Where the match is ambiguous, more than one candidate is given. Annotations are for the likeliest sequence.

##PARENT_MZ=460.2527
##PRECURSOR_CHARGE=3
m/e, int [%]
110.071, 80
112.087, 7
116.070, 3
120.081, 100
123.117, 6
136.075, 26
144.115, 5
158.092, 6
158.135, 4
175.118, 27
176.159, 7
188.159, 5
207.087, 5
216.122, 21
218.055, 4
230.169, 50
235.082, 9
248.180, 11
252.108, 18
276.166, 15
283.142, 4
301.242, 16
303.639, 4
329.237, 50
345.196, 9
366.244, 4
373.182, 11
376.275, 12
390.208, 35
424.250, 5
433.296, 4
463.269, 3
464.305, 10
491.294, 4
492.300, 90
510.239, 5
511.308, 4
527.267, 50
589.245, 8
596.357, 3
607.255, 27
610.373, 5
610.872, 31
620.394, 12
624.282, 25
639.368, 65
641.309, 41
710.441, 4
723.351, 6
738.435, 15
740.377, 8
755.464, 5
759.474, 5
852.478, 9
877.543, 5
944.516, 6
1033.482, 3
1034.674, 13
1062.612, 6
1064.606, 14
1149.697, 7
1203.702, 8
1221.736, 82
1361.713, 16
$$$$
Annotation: y1 +R = 175.12; y2 +T = 276.17; y3 +N = 390.21; y4 +H = 527.27; y5 +N = 641.31; y6 +V = 740.38; b1 +[TMT6plex]-V = 329.24; b2 +Y = 492.30; b3 +F = 639.37; b4 +V = 738.44; b5 +N = 852.48; y1-NH3 = 158.09; y3-NH3 = 373.18; y4-NH3 = 510.24; y5-NH3 = 624.28; y6-NH3 = 723.35; y8-NH3 = 1033.48; a1 = 301.24; a2 = 464.31; a4 = 710.44; internal NH = 252.11; imm(H) = 110.07; imm(R-NH3) = 112.09; imm(F) = 120.08; imm(Y) = 136.08; intact tag = 230.17
Proposed peptides:
  [TMT6plex]-VYFVNHNTR (confidence 0.99)
Modified residues: a TMT 6/10/11-plex tag on the N-terminus | Elemental formula: C60[13C]4H96N17[15N]O16 | Monoisotopic mass: 1377.7356 Da | Bonds covered: 8 of 8 | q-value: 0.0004 | From protein: HECT-type E3 ubiquitin transferase (NEMVEDRAFT_v1g158690, A7RHD7) | Location: 235-243 | Protein's organism: Nematostella vectensis | Order not shown by the fragments: none

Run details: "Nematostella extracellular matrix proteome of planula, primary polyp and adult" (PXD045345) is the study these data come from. Sampled organism(s): Nematostella vectensis. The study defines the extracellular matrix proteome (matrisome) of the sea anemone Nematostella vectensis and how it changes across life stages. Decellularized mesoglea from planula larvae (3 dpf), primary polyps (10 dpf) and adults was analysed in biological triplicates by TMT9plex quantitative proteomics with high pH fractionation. Recorded for this sample: material: decellularized mesoglea (extracellular matrix). Digested with trypsin. Measured on Q Exactive.